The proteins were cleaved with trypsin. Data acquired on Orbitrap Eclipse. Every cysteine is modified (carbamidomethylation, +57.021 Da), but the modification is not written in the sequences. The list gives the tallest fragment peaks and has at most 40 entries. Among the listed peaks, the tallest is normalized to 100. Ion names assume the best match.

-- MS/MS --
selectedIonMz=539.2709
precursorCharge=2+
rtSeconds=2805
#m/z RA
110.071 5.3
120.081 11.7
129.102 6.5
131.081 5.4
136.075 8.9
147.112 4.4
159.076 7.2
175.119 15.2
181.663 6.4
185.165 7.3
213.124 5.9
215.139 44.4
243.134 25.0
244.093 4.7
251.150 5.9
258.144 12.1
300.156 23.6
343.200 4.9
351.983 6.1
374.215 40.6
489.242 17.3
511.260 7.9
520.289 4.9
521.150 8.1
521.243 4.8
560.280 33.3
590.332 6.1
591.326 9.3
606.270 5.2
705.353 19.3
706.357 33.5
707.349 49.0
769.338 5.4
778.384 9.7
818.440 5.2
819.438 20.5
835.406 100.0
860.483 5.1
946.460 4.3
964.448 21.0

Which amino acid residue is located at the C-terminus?
Arginine, i.e. R.

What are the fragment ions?
175.119	y1 +R
374.215	y4 +GAA
489.242	y5 +D
560.280	y6 +A
707.349	y7 +F
778.384	y8 +A
835.406	y9 +G
964.448	y10 +E
243.134	b2 +LE
300.156	b3 +G
215.139	a2
244.093	int. ADG
120.081	imm. F

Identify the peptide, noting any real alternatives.
LEGAFADGAAR
Match confidence: secure

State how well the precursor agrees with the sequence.
By calculation the m/z is 539.2698, which means an error of +2.0 ppm.

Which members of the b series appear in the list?
b2 and b3.

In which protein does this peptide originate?
AB hydrolase-1 domain-containing protein (Rv3312c, O53363), residues 52 to 62.